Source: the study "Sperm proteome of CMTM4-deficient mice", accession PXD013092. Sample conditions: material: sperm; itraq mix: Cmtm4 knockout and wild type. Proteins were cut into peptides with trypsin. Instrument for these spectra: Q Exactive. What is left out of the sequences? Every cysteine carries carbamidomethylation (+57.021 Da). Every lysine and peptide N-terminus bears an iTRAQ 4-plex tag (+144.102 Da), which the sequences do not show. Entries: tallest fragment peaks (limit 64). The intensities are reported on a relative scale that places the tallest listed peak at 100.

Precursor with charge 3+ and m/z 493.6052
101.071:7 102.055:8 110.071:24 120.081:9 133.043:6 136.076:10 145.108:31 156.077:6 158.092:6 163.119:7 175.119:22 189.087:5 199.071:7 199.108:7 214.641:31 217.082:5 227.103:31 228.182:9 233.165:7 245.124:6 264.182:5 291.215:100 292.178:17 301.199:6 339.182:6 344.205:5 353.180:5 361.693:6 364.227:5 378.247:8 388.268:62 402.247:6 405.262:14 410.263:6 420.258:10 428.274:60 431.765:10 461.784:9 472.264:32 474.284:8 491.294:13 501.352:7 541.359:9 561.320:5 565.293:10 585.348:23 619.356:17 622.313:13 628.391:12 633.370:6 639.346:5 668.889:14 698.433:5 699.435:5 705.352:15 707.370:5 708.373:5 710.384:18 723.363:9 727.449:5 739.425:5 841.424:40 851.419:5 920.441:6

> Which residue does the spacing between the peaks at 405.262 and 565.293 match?
The residue mass of cysteine (C) with carbamidomethylation is 160.031, which matches the gap of 160.031.

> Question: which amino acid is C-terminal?
Lysine, symbol K.

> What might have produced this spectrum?
1. FICGTQSIHK: 0.99

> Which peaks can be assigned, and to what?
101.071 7 imm. Q
102.055 8 ?
110.071 24 imm. H
120.081 9 imm. F
133.043 6 imm. C(cam)
136.076 10 ?
145.108 31 cleaved tag
156.077 6 ?
158.092 6 ?
163.119 7 ?
175.119 22 ?
189.087 5 ?
199.071 7 ?
199.108 7 ?
214.641 31 y2++
217.082 5 ?
227.103 31 ?
228.182 9 ?
233.165 7 ?
245.124 6 ?
264.182 5 a1
291.215 100 y1
292.178 17 b1
301.199 6 ?
339.182 6 ?
344.205 5 ?
353.180 5 ?
361.693 6 ?
364.227 5 ?
378.247 8 ?
388.268 62 ?
402.247 6 ?
405.262 14 b2
410.263 6 y2-H2O
420.258 10 ?
428.274 60 y2
431.765 10 ?
461.784 9 ?
472.264 32 ?
474.284 8 ?
491.294 13 ?
501.352 7 ?
541.359 9 y3
561.320 5 ?
565.293 10 b3
585.348 23 ?
619.356 17 ?
622.313 13 b4
628.391 12 y4
633.370 6 ?
639.346 5 ?
668.889 14 ?
698.433 5 ?
699.435 5 ?
705.352 15 b5-H2O
707.370 5 ?
708.373 5 ?
710.384 18 ?
723.363 9 b5
727.449 5 ?
739.425 5 y5-NH3
841.424 40 ?
851.419 5 b6
920.441 6 b7-H2O